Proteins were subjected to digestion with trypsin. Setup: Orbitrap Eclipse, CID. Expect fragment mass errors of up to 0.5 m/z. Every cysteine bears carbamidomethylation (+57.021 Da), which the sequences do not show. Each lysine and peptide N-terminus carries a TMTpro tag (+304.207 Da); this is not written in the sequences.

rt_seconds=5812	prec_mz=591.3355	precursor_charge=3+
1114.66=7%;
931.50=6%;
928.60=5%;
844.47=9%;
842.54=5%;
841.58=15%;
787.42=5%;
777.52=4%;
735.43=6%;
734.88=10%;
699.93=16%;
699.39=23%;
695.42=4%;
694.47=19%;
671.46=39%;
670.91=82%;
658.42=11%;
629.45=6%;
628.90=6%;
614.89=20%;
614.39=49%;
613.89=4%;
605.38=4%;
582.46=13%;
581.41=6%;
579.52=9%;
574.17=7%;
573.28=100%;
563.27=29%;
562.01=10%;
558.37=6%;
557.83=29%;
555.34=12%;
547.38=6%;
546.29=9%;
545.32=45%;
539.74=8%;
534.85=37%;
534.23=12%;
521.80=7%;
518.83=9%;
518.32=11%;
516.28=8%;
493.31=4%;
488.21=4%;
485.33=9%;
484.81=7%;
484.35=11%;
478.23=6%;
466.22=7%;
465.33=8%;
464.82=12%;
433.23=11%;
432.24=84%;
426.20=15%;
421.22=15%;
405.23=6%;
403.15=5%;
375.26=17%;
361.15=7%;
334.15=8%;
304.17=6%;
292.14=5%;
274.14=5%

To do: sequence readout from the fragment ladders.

Precursor neutral mass is 1770.985 Da (m/z 591.3355, charge state 3+).

y ions read from the C-terminal end; the starting point is water plus a proton (19.018):
y2 304.17: +285.15 = tentatively E + R, or V + W, order unknown
y3 375.26: +71.09 = A
y4 432.24: +56.98 = G
y5 545.32: +113.08 = L/I
y6 658.42: +113.10 = L/I
y7 787.42: +129.00 = E
y8 844.47: +57.05 = G
y9 931.50: +87.03 = S
Delta (MH+ - last y): 840.49 = a stretch that the mass alone does not identify

Here is the b series, read from the N-terminus and starting from a proton (1.007):
b2 581.41: +580.40 = tentatively E + F, or E + M(+15.99), or L/I + Y, after taking off the terminal +304.21, order unknown
b3 694.47: +113.06 = L/I
b4 841.58: +147.11 = F
b5 928.60: +87.02 = S
b 1114.66: +186.06 = tentatively W, or A + D, or E + G, or S + V, order unknown

Reading, N- to C-terminus: [580.40]LFSGELLGA[285.15] (unresolved stretches are given as masses). Mass does not tell L from I, so L stands for either.

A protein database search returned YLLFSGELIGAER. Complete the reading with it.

(tmtpro)-YL weighs 580.355, for the gap of 580.40.
ER weighs 285.144, for the gap of 285.15.
Calculated mass 1770.984 Da; observed 1770.985 Da.

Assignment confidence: 0.99
Peak labels: 304.17 y2, 375.26 y3, 432.24 y4, 433.23 y4 isotope, 464.82 b5 2+, 484.35 b6-H2O 2+, 493.31 b6 2+, 539.74 y10 2+, 545.32 y5, 546.29 y5 isotope, 557.83 b7 2+, 581.41 b2, 605.38 b8-H2O 2+, 614.39 b8 2+, 658.42 y6, 670.91 b9 2+, 694.47 b3, 695.42 b3 isotope, 699.39 b10 2+, 734.88 b11 2+, 787.42 y7, 841.58 b4, 842.54 b4 isotope, 844.47 y8, 928.60 b5, 931.50 y9, 1114.66 b7